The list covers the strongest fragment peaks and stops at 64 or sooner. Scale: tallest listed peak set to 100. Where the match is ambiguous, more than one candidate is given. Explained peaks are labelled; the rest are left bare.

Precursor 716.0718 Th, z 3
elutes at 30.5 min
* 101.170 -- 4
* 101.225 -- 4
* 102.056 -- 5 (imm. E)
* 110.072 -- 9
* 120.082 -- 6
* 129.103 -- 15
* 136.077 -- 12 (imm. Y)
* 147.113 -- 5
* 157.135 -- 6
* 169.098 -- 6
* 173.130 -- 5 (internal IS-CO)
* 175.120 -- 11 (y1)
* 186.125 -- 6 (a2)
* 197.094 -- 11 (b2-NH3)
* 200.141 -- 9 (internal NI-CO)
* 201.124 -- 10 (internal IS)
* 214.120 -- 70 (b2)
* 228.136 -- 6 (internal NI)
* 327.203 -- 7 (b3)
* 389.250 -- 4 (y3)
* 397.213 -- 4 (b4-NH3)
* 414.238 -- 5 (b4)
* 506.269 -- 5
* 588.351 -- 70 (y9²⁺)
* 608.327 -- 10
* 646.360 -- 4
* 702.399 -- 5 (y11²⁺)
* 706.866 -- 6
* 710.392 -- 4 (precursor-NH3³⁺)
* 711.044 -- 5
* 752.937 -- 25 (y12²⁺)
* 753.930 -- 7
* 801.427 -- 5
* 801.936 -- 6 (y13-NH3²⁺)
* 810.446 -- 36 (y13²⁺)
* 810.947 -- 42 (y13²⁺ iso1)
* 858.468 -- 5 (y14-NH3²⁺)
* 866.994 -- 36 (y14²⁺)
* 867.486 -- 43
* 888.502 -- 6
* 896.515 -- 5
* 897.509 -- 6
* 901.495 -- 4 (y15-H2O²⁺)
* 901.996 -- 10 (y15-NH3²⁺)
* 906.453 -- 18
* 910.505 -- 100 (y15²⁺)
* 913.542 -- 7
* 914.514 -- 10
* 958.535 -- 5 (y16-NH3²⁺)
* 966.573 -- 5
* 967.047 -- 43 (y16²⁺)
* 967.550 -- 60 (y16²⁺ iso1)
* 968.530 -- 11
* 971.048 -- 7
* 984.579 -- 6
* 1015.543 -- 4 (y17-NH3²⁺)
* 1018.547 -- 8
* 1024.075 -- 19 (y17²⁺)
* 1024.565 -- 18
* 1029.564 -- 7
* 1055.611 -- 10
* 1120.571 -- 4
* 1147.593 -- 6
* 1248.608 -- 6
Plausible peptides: {"VNISLDTLDPLRYKEITR": 0.99}
Mods: none | Chemical formula: C95H160N26O30 | Mass error: +6.6 ppm | Explained intensity: 70% | Bond coverage: 10 of 17 | From protein: GTP 3',8-cyclase (moaA, A0A8S0X4F2) | Position in protein: 115-132 | Protein's organism: Acididesulfobacillus acetoxydans | Observed mass: 2145.194 Da | Order not shown by the fragments: L8-D9, P10-E15, I16-T17

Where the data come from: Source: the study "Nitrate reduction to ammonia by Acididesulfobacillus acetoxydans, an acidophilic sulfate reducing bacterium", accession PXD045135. The sample was sourced from Acididesulfobacillus acetoxydans. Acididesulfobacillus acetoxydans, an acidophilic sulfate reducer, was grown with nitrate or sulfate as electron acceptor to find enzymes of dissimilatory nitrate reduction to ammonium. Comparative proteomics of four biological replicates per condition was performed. Conditions of this sample: strain: DSM 29876; material: cells; medium: anoxic basal medium with glycerol and yeast extract; time: mid-exponential phase; treatment: nitrate as electron acceptor (20 mM nitrate). The peptides come from proteins digested with trypsin. Fragment spectra were generated by HCD and measured on Orbitrap Exploris 480.